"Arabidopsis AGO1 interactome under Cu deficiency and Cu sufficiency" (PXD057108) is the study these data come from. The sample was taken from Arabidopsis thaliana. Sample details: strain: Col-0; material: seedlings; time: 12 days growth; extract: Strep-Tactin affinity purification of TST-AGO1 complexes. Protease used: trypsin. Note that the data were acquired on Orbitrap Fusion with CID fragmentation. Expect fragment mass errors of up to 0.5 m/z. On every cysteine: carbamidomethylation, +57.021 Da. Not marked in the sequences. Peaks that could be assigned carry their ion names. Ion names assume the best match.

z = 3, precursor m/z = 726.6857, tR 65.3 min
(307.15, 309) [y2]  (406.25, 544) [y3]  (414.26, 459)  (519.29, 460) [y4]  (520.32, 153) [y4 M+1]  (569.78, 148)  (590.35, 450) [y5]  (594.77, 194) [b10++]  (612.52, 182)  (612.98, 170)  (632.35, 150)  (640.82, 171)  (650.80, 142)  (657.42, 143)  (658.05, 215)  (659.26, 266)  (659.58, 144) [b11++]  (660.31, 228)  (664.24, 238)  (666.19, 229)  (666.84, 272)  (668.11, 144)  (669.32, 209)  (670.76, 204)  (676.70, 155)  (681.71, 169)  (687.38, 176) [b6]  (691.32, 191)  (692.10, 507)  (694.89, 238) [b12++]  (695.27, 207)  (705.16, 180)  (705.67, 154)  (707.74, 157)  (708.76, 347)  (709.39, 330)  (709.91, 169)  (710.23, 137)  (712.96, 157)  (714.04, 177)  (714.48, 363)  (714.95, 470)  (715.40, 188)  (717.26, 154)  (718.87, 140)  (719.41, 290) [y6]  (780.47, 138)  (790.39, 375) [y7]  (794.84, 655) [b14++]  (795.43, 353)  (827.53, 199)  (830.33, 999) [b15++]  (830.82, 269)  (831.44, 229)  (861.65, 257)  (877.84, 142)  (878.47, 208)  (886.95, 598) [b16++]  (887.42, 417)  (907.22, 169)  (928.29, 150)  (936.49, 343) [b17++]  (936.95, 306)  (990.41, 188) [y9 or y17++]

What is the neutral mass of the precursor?
Take the m/z, subtract 1.00728, multiply what remains by 3, and you get 2177.035 Da.

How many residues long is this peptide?
Residue count: 19.

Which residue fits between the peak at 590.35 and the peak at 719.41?
The two peaks differ by 129.06; this matches glutamate (E), residue mass 129.04.

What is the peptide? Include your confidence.
QALVQFENEEEAAEALVCK
Match confidence: 99%

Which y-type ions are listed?
y2, y3, y4, y5, y6 and y7.

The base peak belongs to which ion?
m/z 830.33 is b15++: the first 15 residues (QALVQFENEEEAAEA), charge 2+.